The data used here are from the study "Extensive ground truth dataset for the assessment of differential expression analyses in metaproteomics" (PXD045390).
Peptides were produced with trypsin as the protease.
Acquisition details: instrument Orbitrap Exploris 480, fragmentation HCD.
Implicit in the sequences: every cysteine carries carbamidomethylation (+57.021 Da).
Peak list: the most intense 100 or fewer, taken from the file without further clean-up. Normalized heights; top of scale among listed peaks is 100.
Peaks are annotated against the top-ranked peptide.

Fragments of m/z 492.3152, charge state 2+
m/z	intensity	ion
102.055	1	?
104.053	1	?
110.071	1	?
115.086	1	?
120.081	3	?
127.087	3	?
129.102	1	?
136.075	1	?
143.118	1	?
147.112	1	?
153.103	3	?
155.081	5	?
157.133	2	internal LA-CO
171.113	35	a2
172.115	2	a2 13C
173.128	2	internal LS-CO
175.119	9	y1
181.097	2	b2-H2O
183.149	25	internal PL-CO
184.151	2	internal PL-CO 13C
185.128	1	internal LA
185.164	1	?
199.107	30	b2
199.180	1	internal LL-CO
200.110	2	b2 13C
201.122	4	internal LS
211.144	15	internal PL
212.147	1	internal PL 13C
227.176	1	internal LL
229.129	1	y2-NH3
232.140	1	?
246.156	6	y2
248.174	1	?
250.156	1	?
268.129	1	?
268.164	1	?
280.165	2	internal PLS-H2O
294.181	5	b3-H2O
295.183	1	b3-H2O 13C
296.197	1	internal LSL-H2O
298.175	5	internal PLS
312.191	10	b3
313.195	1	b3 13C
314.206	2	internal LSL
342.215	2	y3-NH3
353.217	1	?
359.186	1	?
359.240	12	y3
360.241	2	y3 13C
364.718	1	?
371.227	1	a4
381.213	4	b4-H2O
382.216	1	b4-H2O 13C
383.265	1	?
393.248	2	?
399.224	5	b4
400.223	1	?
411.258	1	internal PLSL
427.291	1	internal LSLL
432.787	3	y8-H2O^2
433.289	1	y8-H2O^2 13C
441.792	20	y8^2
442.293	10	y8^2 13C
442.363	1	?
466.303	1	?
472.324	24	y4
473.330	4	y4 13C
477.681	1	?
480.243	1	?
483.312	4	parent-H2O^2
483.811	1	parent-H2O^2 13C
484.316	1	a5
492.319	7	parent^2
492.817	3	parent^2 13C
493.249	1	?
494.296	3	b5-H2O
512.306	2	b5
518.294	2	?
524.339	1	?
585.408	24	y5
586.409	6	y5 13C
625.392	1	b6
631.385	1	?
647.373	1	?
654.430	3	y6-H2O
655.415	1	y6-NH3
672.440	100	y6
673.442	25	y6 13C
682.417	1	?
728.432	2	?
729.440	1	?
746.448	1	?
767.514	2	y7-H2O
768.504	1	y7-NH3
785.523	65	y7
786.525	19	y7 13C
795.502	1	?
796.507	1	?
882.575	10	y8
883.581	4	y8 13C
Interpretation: TPLSLLLAR
Match confidence: 0.99
Mods: none
Calculated mass: 982.6175 Da
Mass error: -1.7 ppm
Share of listed intensity explained: 92%
Bonds covered: 8 of 8
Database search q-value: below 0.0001
Species: Rhizobium johnstonii
Likely interfering peptide: KLYIEVPLELTR (3+), giving y4 518.294, b5 647.373, y6 728.432, b6 746.448